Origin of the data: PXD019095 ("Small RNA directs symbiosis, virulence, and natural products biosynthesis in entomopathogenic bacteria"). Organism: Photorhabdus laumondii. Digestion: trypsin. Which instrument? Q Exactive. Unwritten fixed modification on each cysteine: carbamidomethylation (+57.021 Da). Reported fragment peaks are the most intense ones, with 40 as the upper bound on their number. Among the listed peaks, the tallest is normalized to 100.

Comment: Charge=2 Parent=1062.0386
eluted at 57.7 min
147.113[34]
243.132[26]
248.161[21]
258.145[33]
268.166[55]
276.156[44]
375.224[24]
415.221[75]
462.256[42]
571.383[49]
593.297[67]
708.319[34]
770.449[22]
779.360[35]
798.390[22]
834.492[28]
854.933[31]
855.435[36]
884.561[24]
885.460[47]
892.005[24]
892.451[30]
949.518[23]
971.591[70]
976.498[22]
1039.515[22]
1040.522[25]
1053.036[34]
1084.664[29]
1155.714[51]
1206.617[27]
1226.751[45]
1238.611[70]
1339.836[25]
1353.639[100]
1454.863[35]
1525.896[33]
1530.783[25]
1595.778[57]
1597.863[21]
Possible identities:
1) ATLELGGKN(deam)GAAFLADMSVEK, probability 0.99
Elemental formula: C92H151N23O32S
Matched intensity: 61%
Bond coverage: 13 of 20
Taxon: Photorhabdus laumondii
Measured neutral mass: 2122.063 Da
Order not shown by the fragments: A1-E4, G6-K8, G10-A12
Interpreted peaks:
1353.64,y_13
415.22,b_4
1238.61,y_12
593.30,y_5
1595.78,y_16
268.17,b_3-H2O
276.16,y_2
462.26,y_4
855.44,y_17++ iso1
779.36,y_7
708.32,y_6
1053.04,p-H2O++
147.11,y_1
258.15,y_2-H2O
854.93,y_17++
892.45,y_8
243.13,int. LE
1040.52,y_9 iso1
1530.78,b_16
375.22,y_3
1039.52,y_9
798.39,y_16++